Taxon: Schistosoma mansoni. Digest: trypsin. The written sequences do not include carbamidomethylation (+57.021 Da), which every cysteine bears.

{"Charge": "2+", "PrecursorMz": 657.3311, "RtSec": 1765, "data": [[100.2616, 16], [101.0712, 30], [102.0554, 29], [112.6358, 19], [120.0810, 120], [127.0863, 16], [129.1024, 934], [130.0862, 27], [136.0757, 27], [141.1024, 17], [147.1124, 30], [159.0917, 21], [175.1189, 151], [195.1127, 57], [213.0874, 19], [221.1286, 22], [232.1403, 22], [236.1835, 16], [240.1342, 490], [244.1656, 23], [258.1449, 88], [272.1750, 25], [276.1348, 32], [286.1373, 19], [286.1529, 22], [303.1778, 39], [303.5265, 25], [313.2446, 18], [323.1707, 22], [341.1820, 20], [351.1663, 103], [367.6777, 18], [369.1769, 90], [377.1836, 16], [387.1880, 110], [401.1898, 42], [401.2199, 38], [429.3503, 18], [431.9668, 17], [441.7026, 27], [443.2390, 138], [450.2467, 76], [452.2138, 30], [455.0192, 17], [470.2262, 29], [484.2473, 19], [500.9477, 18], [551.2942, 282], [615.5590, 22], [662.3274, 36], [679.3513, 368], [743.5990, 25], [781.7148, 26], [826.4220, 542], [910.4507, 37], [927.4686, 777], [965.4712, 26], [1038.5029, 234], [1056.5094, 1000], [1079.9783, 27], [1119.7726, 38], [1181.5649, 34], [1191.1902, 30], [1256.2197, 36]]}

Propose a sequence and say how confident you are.
#1 EKETFQTFQR [near certain, 99%]

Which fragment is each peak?
ion	m/z
imm(Q)	101.0712
a_1	102.0554
imm(F)	120.0810
y_1	175.1189
b_2-H2O	240.1342
b_2	258.1449
internal FQ	276.1348
y_2-NH3	286.1529
y_2	303.1778
b_3-H2O	369.1769
internal TFQ	377.1836
b_3	387.1880
y_3	450.2467
b_4-H2O	470.2262
y_4	551.2942
y_5-NH3	662.3274
y_5	679.3513
y_6	826.4220
y_7-NH3	910.4507
y_7	927.4686
y_8-H2O	1038.5029
y_8	1056.5094

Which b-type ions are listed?
b2 and b3.

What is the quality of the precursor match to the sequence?
From the calculated m/z, 657.3279, an error of +4.9 ppm follows.